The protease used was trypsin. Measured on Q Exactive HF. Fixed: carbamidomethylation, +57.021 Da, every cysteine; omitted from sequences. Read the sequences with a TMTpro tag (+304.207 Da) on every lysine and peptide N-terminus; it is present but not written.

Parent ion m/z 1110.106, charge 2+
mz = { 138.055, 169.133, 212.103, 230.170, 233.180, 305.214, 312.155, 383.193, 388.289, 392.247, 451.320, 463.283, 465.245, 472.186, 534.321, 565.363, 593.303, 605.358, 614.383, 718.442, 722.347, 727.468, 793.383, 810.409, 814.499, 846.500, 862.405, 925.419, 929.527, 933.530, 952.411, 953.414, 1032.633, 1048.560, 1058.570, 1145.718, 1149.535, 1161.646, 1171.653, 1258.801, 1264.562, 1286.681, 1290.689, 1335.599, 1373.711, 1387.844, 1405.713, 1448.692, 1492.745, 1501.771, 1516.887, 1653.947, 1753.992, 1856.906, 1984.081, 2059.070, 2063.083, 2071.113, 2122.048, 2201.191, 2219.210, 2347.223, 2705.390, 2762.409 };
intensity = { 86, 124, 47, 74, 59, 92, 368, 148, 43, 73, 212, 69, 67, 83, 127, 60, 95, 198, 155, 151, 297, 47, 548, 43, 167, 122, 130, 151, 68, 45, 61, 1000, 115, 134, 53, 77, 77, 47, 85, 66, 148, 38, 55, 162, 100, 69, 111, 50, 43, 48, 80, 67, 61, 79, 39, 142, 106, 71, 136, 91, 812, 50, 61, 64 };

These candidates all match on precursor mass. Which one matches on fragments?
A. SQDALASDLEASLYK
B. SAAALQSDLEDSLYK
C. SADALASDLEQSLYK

Which one? B, SAAALQSDLEDSLYK.

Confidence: secure
Peak labels: 2219.210 -> prec, 451.320 -> y_1, 605.358 -> b_4, 814.499 -> y_4, 614.383 -> y_2, 718.442 -> b_5, 1048.560 -> b_8, 534.321 -> b_3, 846.500 -> b_6, 1405.713 -> b_11, 1373.711 -> y_9, 305.214 -> whole tag, 1171.653 -> y_7, 392.247 -> b_1, 463.283 -> b_2, 929.527 -> y_5, 1290.689 -> b_10, 1058.570 -> y_6, 1501.771 -> y_10, 1161.646 -> b_9, 727.468 -> y_3, 933.530 -> b_7, 1492.745 -> b_12, 1286.681 -> y_8